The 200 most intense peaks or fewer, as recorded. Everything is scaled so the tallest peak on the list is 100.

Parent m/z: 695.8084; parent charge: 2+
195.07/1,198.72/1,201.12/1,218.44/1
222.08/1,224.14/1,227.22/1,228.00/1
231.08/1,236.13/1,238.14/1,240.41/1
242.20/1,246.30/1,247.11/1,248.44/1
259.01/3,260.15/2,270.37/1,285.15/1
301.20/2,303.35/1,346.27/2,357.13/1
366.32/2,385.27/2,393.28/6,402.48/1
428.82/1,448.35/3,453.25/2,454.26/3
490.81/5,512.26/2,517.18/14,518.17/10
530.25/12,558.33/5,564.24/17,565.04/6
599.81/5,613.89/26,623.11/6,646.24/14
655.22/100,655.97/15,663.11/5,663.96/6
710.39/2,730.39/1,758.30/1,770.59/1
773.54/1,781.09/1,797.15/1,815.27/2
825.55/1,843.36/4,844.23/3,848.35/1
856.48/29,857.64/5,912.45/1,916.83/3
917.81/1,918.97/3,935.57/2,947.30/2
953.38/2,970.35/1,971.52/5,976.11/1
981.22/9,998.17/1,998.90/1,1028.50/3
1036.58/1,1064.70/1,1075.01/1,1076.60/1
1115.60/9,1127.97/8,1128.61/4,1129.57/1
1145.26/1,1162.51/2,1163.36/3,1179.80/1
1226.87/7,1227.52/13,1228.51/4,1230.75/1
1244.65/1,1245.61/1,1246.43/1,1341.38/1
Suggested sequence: QM[+15.9949]SGDYYHFVK 0.99
PTMs: oxidation on M2; Elemental formula: C63H87N15O19S; Error: -0.1 ppm; Backbone bonds with an ion: 6 of 10; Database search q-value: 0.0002; Measured neutral mass: 1389.602 Da
Peak annotations: 393.28 y3 +FVK; 530.25 y4 +H; 856.48 y6 +YY; 971.52 y7 +D; 1028.50 y8 +G; 1115.60 y9 +S; 558.33 y9++; 259.01 b2-NH3; 517.18 b5-H2O; 843.36 b7-H2O; 564.24 b9-H2O++; 1227.52 b10-NH3; 613.89 b10-H2O++; 857.64 y6 iso1; 1228.51 b10-NH3 iso1

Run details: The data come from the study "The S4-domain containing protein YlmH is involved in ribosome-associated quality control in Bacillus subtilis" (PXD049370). Sample from Bacillus subtilis subsp. subtilis str. 168. The study looks for new ribosome rescue factors in Bacillus subtilis and identifies YlmH as a ribosome-associated quality control factor. Proteomics of anti-FLAG pull-downs (YlmH-FLAG, other tagged proteins and an untagged control) confirmed that YlmH co-purifies with 50S ribosomal subunit proteins. The protease here was trypsin. Spectra from Q Exactive Plus. Low-resolution MS/MS; allow 0.5 m/z on fragment masses.